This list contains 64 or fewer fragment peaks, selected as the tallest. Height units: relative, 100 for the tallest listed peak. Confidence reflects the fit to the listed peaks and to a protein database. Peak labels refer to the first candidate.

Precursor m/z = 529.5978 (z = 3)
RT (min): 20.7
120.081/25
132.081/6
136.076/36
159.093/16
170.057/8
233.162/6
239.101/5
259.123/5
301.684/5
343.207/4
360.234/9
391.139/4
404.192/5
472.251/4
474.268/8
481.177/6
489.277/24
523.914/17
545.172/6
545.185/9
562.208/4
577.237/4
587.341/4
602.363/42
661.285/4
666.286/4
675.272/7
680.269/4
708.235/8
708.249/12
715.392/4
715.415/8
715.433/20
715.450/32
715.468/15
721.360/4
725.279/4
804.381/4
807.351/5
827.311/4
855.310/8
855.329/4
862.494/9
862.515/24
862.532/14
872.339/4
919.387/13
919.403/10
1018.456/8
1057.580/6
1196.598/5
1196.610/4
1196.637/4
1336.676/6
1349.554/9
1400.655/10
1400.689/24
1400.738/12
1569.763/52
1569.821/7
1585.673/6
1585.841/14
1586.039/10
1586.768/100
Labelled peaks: prec 1586.768, y5 602.363, immonium Y 136.076, y6 715.450, immonium F 120.081, y4 489.277, y12 1400.689, y7 862.515, prec-NH3³⁺ 523.914, immonium W 159.093, b6-NH3 708.249, b5-NH3 545.185, y3 360.234, b7-NH3 855.310, y5²⁺ 301.684, y4-NH3 472.251, b7 872.339, b5 562.208, y3-NH3 343.207, y10 1196.637, b6 725.279, b3 391.139
Interpretation: WGM[Oxidation]NGYFLIERGK [near certain, 99%]
Theoretical neutral mass: 1585.7711 Da; Share of listed intensity explained: 54%; Backbone bonds with an ion: 8 of 12; Source protein: Pro-cathepsin H (CTSH, P09668); Organism: Homo sapiens; Measured neutral mass: 1585.772 Da

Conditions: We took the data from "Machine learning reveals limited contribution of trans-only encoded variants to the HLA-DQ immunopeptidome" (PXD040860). Material from Homo sapiens was analysed. The sample: run type: fraction series; strain: IHW09084; material: HLA-homozygous B lymphoblastoid cells; medium: RPMI with 15% fetal bovine serum and sodium pyruvate; extract: HLA-DQ-bound peptides (SPVL3 antibody affinity eluate); fraction: RP-HPLC fraction 22. Which protease was used? None; the peptides were measured undigested. Acquired on TripleTOF 5600.